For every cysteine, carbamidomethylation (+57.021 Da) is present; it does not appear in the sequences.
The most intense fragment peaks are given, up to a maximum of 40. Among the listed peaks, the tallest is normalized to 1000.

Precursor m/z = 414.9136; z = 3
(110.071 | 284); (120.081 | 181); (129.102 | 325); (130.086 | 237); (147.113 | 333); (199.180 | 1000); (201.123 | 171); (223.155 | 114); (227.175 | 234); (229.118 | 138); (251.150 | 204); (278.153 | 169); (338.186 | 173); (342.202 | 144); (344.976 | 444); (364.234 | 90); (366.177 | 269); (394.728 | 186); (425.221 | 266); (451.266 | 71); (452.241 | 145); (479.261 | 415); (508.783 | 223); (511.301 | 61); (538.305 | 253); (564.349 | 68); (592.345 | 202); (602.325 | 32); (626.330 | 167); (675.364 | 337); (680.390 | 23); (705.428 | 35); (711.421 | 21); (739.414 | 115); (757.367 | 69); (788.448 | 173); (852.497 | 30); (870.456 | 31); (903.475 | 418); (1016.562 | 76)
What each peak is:
147.113  y1
278.153  y2
425.221  y3
538.305  y4
675.364  y5
338.186  y5 2+
788.448  y6
394.728  y6 2+
903.475  y7
452.241  y7 2+
1016.562  y8
508.783  y8 2+
227.175  b2
705.428  b6
129.102  y1-H2O
130.086  y1-NH3
199.180  a2
201.123  internal LD-CO
223.155  internal IH-CO
229.118  internal LD
251.150  internal IH
342.202  internal LLD
364.234  internal IHI
366.177  internal DIH
479.261  internal LDIH
511.301  internal IHIF
110.071  imm. H
120.081  imm. F
Sequences that fit:
1. ILLDIHIFMK (confidence 0.99)
Elemental formula: C60H99N13O13S | Theoretical neutral mass: 1241.7206 Da | Error: -1.3 ppm | Explained intensity: 84% | Bonds covered: 8 of 9 | From protein: Cytoskeleton-associated protein 5 (CKAP5, Q14008) | Order not shown by the fragments: none

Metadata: Species of origin: Homo sapiens. Digestion of the proteins employed trypsin. Acquired with HCD fragmentation.